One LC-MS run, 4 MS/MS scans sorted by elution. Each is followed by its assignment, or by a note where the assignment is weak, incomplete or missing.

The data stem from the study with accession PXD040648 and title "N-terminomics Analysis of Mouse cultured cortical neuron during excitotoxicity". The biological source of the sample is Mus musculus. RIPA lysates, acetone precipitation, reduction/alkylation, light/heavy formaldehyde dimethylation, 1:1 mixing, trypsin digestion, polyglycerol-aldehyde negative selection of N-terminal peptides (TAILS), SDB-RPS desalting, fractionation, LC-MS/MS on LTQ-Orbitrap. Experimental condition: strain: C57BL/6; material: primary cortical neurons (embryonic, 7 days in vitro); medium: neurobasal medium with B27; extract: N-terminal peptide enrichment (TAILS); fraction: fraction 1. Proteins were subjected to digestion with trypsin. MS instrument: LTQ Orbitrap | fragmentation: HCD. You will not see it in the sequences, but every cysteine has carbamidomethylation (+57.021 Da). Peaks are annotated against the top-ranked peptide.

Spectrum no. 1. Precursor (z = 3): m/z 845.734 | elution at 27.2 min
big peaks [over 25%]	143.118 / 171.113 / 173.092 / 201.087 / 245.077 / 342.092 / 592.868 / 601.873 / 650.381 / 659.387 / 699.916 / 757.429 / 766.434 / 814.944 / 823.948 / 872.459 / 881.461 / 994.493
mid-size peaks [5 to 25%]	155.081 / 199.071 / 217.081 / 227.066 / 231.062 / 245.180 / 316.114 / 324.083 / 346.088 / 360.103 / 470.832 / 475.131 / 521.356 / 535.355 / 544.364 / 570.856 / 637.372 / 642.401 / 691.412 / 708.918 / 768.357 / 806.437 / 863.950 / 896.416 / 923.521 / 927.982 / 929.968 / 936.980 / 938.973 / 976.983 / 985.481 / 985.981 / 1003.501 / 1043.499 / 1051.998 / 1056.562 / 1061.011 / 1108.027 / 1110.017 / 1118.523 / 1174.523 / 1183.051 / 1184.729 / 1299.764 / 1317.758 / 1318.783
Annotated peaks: no assignments
Possible identities: none found

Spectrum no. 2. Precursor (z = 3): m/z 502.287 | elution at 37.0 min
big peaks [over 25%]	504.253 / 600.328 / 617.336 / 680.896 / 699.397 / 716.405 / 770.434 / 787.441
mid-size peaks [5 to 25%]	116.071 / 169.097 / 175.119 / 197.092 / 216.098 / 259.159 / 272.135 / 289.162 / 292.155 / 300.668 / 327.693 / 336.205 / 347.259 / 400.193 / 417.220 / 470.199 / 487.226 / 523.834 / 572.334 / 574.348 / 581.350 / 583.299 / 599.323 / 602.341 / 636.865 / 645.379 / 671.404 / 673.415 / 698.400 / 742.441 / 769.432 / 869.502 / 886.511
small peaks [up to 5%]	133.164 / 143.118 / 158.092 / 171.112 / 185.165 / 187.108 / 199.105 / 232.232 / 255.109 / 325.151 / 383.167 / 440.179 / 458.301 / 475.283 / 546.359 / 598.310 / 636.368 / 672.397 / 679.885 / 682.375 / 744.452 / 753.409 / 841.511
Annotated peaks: no assignments
Possible identities: no confident match

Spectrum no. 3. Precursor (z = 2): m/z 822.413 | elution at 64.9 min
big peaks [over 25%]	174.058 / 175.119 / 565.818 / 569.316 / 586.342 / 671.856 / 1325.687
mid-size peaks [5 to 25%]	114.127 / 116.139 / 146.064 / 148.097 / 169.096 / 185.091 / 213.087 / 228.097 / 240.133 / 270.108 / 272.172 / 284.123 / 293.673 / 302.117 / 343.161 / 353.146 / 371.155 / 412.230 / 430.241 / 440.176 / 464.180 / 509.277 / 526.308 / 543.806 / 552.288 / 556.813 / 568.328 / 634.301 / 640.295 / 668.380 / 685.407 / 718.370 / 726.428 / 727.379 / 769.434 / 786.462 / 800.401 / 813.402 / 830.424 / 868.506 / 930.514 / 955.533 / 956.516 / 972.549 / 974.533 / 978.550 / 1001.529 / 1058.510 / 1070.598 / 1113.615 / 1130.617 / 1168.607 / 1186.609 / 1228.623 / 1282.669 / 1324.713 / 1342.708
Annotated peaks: y_1 (175.119) | y_5 (586.342) | y_6 (685.407) | y_7 (786.462) | y_11(2+) (565.818) | y_13 (1342.708) | y_13(2+) (671.856) | b_1 (174.058) | b_2 (302.117) | y_5-H2O (568.328) | y_5-NH3 (569.316) | y_6-NH3 (668.380) | y_7-NH3 (769.434) | y_8-NH3 (868.506) | y_9-NH3 (955.533) | y_11-H2O(2+) (556.813) | y_12-NH3 (1228.623) | y_13-NH3 (1325.687) | y_14-NH3(2+) (727.379) | a_1 (146.064) | prec-H2O(2+) (813.402) | int(PD-CO) (185.091) | int(PD) (213.087) | int(PDG) (270.108) | int(PDGT) (371.155) | int(PGTR) (412.230)
Possible identities: {"[Acetyl]-MQPDGTSVTVPGTRR": "99%"}

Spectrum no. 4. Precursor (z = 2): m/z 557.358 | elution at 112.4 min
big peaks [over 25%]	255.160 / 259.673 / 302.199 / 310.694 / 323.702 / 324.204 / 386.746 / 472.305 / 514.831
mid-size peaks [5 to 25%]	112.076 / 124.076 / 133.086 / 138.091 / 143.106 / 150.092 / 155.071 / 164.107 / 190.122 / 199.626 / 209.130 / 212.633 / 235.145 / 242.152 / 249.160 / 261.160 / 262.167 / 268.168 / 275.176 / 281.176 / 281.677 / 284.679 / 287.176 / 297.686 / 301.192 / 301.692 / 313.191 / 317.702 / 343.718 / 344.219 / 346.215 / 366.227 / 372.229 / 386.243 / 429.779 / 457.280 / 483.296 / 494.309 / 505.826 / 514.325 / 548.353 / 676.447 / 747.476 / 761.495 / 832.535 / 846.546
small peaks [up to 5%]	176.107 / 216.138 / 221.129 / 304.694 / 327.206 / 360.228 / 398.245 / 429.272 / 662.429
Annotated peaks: no assignments
Possible identities: unknown